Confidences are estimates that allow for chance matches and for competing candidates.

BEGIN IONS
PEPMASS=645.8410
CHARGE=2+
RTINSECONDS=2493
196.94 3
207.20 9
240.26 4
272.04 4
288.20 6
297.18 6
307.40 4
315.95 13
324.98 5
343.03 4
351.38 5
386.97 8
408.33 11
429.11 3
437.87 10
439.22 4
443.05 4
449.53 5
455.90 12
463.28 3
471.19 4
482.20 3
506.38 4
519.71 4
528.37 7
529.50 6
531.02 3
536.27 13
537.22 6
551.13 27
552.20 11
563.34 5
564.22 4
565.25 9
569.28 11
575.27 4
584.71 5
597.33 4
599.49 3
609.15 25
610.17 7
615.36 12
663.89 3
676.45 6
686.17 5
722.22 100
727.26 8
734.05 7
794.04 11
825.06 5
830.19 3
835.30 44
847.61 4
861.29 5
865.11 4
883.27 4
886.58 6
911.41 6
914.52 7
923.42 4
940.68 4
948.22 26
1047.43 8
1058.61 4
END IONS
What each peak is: none
Rank 1: unassigned
Observed mass: 1289.667 Da

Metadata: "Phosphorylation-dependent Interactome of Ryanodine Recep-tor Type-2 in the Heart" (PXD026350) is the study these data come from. The material is from Mus musculus. Sample details: material: heart ventricle lysate. Cleavage enzyme: trypsin. The mass spectrometer used was LTQ Orbitrap Discovery, with CID as the fragmentation method. The fragment scans are low resolution (about ±0.5 m/z).